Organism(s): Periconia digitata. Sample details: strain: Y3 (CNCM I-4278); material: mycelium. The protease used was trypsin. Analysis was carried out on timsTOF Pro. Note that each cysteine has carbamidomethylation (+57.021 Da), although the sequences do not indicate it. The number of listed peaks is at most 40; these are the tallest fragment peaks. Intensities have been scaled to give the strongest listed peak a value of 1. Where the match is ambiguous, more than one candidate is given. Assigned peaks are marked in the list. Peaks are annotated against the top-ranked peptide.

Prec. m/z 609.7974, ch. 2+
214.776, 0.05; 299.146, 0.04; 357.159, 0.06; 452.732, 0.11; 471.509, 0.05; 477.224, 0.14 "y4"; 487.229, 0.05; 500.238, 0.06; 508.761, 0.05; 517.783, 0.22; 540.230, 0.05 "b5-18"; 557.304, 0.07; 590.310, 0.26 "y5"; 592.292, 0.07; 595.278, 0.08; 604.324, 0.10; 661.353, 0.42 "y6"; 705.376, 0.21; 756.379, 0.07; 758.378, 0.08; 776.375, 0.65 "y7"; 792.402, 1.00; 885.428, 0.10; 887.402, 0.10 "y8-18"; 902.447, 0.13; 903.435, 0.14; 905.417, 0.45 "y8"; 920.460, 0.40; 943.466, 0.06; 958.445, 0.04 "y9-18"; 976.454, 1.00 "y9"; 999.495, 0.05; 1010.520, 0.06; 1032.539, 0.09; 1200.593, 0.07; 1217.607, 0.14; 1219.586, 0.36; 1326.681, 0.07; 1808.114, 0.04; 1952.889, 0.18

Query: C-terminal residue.
Lysine, K.

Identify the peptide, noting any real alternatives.
ELAEDALNSEK
How sure: 0.99

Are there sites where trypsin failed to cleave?
Count: 0.

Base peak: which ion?
m/z 976.454 is identified as y9, representing the last 9 residues (AEDALNSEK), charge 1+.